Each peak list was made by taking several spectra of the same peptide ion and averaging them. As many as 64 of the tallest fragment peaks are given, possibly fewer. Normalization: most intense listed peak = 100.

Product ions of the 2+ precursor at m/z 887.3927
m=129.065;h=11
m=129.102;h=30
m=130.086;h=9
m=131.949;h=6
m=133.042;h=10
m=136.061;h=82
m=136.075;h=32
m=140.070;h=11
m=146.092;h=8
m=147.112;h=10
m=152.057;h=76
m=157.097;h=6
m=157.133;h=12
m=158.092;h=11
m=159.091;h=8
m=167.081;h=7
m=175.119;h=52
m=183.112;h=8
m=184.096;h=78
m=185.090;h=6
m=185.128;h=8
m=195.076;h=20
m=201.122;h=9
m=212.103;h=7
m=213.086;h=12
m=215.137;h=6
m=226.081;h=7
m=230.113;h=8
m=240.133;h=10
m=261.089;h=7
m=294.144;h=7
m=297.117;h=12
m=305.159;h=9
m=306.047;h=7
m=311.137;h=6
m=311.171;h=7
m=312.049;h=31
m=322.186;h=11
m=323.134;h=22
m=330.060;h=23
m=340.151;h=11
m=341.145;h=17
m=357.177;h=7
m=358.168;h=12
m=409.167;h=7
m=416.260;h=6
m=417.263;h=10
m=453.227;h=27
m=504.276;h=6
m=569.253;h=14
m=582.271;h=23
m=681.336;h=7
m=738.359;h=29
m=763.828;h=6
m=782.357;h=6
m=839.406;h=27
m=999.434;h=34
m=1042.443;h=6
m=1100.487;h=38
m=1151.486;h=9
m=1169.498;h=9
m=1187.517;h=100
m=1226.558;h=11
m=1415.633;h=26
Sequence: ETQK[Succinyl]STC[Carbamidomethyl]TGVEMFR, 0.99
Modifications: succinylation on K4 and carbamidomethylation on C7
Elemental formula: C72H116N20O28S2
Calculated monoisotopic mass: 1772.7709 Da
Bond coverage: 11 of 13
Residues the ladder does not order: E1-Q3
Peak identities: 133.042 immonium C(cam), 158.092 y(1)-NH3, 175.119 y(1), 213.086 b(2)-H2O, 305.159 y(2)-NH3, 322.186 y(2), 341.145 b(3)-H2O, 453.227 y(3), 569.253 b(4)-H2O, 582.271 y(4), 681.336 y(5), 738.359 y(6), 763.828 y(12)-NH3 2+, 839.406 y(7), 999.434 y(8), 1100.487 y(9), 1169.498 y(10)-H2O, 1187.517 y(10), 1415.633 y(11)

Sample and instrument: The sample material stems from Escherichia coli. Fragmentation | HCD.